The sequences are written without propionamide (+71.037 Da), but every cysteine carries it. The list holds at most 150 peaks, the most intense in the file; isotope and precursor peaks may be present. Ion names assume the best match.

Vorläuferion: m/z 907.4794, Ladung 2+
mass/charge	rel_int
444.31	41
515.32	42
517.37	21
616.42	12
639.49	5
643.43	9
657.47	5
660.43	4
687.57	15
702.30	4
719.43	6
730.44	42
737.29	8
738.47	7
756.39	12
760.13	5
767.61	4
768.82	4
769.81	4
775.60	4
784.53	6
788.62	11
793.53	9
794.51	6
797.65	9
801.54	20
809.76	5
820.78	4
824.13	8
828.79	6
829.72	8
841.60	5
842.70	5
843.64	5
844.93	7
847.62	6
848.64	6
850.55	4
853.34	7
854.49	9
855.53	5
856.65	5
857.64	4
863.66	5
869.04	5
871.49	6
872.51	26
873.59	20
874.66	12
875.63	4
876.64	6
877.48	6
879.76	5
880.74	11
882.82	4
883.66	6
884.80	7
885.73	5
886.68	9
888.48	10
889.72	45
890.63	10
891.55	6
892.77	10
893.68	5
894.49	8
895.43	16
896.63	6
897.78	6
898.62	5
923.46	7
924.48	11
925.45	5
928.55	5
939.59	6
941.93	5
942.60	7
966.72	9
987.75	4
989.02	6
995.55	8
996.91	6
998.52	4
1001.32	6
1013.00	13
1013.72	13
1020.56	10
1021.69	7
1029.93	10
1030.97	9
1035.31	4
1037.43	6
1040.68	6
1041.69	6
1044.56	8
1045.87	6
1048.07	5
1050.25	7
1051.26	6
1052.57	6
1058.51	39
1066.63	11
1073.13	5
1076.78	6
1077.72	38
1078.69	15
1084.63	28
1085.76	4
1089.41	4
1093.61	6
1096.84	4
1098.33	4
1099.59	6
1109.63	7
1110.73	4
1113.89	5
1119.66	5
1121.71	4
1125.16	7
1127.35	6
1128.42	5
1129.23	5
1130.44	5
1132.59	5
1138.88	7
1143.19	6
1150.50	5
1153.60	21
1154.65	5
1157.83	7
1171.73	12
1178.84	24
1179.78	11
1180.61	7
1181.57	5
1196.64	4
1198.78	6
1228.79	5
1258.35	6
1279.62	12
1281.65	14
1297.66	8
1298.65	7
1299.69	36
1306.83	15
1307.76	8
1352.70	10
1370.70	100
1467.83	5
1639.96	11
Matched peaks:
y4	444.31
y5	515.32
y6	643.43
y7	730.44
y8	801.54
y9	872.51
y10	1058.51
b6	657.47
b7	756.39
b8	942.60
b9	1013.72
b10	1084.63
b11	1171.73
b12	1299.69
b13	1370.70
b14	1467.83
b16	1639.96
y9-H2O	854.49
b8-H2O	924.48
b9-H2O	995.55
b10-H2O	1066.63
b11-H2O	1153.60
b12-H2O	1281.65
b13-H2O	1352.70
b8-H2O iso1	925.45
b10 iso1	1085.76
b11-H2O iso1	1154.65
Top hit: TLLEEAVWAASQAPTAR
Confidence in the match: near certain
Molecular formula: C80H128N22O26; Bond coverage: 10 of 16; Neutral mass: 1812.944 Da; Order taken from the database: T1-A6, T15-A16

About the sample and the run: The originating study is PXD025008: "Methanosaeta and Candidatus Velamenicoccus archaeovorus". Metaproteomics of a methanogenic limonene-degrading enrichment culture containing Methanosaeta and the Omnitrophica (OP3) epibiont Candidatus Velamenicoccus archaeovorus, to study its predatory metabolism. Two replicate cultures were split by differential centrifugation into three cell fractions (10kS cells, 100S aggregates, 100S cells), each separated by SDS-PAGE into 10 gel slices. Sample conditions: run type: fraction series; organism: Methanosaeta and Candidatus Velamenicoccus archaeovorus (enrichment culture); material: cells; medium: methanogenic medium with limonene as carbon source; fraction: gel slice 10. Digestion protease: trypsin. Instrument: LTQ Orbitrap Velos (fragmentation by CID). Low-resolution MS/MS; allow 0.5 m/z on fragment masses.